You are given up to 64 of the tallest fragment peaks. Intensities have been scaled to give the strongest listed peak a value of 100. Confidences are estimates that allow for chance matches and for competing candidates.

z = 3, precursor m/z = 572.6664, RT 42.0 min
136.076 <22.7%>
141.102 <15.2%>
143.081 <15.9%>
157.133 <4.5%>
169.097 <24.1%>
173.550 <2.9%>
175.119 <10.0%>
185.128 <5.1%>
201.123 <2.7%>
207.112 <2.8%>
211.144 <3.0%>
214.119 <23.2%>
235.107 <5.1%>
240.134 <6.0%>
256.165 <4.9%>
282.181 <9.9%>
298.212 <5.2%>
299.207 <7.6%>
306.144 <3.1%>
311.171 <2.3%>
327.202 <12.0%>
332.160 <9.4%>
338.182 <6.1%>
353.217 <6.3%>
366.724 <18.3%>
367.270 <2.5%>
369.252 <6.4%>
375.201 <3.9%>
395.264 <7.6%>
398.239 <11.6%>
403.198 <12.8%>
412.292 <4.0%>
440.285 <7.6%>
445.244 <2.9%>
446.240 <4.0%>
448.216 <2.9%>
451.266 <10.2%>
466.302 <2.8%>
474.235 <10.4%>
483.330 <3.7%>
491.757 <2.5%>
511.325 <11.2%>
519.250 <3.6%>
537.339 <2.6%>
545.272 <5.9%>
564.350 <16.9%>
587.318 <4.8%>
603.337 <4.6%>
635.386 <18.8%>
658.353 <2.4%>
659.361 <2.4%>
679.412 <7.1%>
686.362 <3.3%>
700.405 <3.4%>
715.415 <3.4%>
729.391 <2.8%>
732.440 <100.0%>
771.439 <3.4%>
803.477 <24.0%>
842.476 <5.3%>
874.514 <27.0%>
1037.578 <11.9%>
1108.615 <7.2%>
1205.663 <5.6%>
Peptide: AAALLAPAYAAPALLYR, 0.99
Modified residues: none; Chemical formula: C82H130N20O20; Precursor error: +0.2 ppm; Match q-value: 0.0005; Measured neutral mass: 1714.977 Da; Order not fixed by the main ion series: none
Annotation: y6 at 732.44 | y8 at 874.51 | int. AP at 169.10 | y7 at 803.48 | b3 at 214.12 | imm. Y at 136.08 | y5 at 635.39 | y6^2 at 366.72 | y4 at 564.35 | b2 at 143.08 | int. AP-CO at 141.10 | int. APAY at 403.20 | b4 at 327.20 | y9 at 1037.58 | b6 at 511.33 | int. PAYAA at 474.24 | y3 at 451.27 | y1 at 175.12 | int. LAP at 282.18 | int. PAY at 332.16 | int. LLAP at 395.26 | a4 at 299.21 | b5 at 440.29 | y10 at 1108.62 | b8 at 679.41 | int. AALL at 369.25 | int. LAPA at 353.22 | y2 at 338.18 | int. APA at 240.13 | y11 at 1205.66 | b9 at 842.48 | int. ALL at 298.21 | int. AY at 235.11 | int. AL at 185.13 | int. AAL at 256.17 | y11^2 at 603.34 | int. AL-CO at 157.13 | a5 at 412.29 | a6 at 483.33 | y6-NH3 at 715.42 | int. AYA at 306.14 | int. AY-CO at 207.11 | int. AAPA at 311.17

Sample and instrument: enzyme=trypsin. Instrument used: Orbitrap Fusion.